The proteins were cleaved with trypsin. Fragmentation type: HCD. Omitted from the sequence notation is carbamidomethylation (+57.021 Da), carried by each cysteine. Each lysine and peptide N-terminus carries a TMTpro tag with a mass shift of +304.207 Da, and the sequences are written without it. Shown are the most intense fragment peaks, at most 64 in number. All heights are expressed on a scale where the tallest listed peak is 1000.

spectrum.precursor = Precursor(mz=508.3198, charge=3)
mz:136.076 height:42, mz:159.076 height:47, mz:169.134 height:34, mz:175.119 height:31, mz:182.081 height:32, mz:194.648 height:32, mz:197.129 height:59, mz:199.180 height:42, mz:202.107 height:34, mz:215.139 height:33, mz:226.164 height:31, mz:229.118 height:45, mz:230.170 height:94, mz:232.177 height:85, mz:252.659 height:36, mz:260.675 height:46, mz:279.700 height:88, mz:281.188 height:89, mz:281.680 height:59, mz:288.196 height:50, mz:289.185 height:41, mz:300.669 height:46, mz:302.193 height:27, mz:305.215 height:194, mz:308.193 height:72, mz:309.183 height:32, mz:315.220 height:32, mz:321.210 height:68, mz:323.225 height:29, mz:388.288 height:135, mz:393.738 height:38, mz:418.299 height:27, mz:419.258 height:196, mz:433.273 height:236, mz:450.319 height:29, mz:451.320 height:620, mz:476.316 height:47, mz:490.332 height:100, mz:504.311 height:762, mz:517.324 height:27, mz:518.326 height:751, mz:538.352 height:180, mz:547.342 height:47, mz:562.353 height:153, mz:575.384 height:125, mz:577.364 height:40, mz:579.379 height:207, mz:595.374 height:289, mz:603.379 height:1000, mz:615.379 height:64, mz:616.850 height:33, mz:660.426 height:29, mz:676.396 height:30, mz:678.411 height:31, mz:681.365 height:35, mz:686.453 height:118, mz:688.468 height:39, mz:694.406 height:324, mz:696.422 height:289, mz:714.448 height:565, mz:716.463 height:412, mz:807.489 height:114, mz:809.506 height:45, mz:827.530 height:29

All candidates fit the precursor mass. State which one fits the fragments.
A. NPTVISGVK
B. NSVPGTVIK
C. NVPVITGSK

NVPVITGSK (C). The b and y ion matches total 3 for A, 3 for B and 11 for C.

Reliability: confident, 99%
Fragment annotation: y1 +K 451.320, y1++ 226.164, y2 +S 538.352, y3 +G 595.374, y4 +T 696.422, y5 +I 809.506, b1 +N 419.258, b2 +V 518.326, b3 +P 615.379, b4 +V 714.448, b5 +I 827.530, y2-H2O++ 260.675, y3-H2O 577.364, y3-H2O++ 289.185, y4-H2O 678.411, a2 490.332, a4 686.453, intact tag 305.215